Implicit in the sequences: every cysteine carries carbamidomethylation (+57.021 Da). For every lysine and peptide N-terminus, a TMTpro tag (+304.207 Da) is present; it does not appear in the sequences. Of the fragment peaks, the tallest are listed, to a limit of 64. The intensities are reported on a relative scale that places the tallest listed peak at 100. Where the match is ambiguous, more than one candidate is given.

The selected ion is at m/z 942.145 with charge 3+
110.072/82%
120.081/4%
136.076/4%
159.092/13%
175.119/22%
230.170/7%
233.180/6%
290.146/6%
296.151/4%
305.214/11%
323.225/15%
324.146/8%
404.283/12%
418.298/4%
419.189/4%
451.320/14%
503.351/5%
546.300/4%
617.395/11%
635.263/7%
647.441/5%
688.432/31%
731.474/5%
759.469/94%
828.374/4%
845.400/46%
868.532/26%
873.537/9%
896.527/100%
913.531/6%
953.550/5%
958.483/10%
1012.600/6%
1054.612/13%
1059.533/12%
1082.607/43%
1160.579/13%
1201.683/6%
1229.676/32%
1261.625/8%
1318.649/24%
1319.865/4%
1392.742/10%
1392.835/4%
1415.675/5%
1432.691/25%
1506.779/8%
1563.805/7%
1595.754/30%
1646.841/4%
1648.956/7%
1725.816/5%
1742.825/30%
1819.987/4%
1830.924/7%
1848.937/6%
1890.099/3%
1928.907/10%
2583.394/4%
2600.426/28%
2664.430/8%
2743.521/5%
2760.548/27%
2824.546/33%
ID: VVNAAHWFYNGTTTLPISEEDR, high, 99%
Elemental formula: C121[13C]7H191N31[15N]2O39; Calculated mass: 2823.4152 Da; Explained intensity: 78%; Backbone bonds with an ion: 19 of 21; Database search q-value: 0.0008; Protein: GMP synthase (glutamine-hydrolyzing) (GMPS, A0A9F2WL07); Taxon: Python bivittatus; Observed mass: 2823.413 Da
Marked peaks: imm H 110.072; imm F 120.081; imm Y 136.076; imm W 159.092; y1 175.119; y2 290.146; int(HW-CO) 296.151; intact tag 305.214; int(HW) 324.146; b1 404.283; y3 419.189; b2 503.351; b3 617.395; y5 635.263; b4 688.432; a5 731.474; b5 759.469; y7-NH3 828.374; y7 845.400; a6 868.532; b6 896.527; y8 958.483; a7 1054.612; y9 1059.533; b7 1082.607; y10 1160.579; a8 1201.683; b8 1229.676; y11 1261.625; y12 1318.649; b9 1392.742; y13-NH3 1415.675; y13 1432.691; b10 1506.779; b11 1563.805; y14 1595.754; b12-H2O 1646.841; y15 1742.825; b14-H2O 1848.937; y16 1928.907

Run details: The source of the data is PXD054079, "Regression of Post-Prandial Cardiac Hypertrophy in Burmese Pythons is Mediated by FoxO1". The sample is from Python bivittatus. Sample details: material: heart ventricle tissue; mixed: pooled feeding timepoints (TMT multiplex). Digestion protease: trypsin. Data were collected on Q Exactive HF-X. Note that fragments of known charge are reported as if singly charged.